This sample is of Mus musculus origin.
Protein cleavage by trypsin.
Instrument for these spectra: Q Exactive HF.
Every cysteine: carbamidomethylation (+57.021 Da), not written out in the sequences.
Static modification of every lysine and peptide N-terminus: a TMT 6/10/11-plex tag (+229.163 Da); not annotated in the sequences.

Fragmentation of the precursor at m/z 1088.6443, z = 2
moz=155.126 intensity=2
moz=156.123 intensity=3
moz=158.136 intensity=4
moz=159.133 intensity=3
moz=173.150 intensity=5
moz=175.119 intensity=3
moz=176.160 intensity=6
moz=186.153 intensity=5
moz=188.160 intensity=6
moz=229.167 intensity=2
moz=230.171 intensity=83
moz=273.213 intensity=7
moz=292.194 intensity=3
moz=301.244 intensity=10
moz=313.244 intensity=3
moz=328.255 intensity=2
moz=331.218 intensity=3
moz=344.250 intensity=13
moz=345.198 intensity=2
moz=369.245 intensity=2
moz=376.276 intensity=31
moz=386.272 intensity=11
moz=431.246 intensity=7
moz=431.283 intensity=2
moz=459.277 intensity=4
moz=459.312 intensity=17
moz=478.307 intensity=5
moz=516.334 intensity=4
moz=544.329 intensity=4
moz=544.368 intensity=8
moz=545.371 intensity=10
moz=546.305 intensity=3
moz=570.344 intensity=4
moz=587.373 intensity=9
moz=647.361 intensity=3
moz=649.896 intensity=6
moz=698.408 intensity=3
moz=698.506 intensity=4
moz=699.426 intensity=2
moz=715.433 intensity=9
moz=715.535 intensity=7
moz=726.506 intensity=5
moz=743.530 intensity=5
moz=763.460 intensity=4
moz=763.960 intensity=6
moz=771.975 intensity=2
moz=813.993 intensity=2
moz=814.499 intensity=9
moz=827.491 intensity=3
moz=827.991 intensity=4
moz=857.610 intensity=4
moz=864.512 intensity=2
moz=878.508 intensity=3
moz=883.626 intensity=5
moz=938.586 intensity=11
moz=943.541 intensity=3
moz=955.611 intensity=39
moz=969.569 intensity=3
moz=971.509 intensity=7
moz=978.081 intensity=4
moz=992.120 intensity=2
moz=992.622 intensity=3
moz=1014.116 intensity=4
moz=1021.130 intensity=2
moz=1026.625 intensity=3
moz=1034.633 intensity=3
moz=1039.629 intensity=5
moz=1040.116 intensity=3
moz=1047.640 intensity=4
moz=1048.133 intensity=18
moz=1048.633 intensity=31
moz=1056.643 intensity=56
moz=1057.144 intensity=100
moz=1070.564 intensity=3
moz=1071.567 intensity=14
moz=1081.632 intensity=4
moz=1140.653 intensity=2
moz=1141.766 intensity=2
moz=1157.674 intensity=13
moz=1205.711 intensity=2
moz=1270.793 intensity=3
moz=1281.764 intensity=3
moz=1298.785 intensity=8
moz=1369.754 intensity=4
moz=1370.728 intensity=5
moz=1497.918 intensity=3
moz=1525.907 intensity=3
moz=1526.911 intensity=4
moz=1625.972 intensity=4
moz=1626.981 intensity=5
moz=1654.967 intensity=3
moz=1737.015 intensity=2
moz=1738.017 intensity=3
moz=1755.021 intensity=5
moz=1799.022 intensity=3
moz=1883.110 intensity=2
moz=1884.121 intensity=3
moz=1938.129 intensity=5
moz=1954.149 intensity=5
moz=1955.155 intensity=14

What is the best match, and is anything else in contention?
RKPDTIEVQQM[Oxidation]K (secure)

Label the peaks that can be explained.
{"230.171": "intact tag", "376.276": "y1", "386.272": "b1", "459.312": "y2-CH4SO", "570.344": "internal KPD", "587.373": "y3-CH4SO", "649.896": "b7++", "699.426": "b8++", "715.433": "y4-CH4SO", "715.535": "a2", "726.506": "b2-NH3", "743.530": "b2", "763.460": "b9++", "763.960": "b9++ isotope", "814.499": "y5-CH4SO", "827.491": "b10++", "827.991": "b10++ isotope", "938.586": "b4-NH3", "943.541": "y6-CH4SO", "955.611": "b4", "1039.629": "b5-NH3", "1056.643": "p-CH4SO++", "1057.144": "p-CH4SO++ isotope", "1157.674": "y8-CH4SO", "1270.793": "a7", "1281.764": "b7-NH3", "1298.785": "b7", "1369.754": "y10-CH4SO", "1497.918": "a9", "1525.907": "b9", "1526.911": "b9 isotope", "1737.015": "b11-CH4SO", "1738.017": "b11-CH4SO isotope"}

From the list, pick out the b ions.
b1, b2, b4, b7, b8, b9 and b10.

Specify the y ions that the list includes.
y1.

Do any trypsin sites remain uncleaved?
1, C-terminal to R1.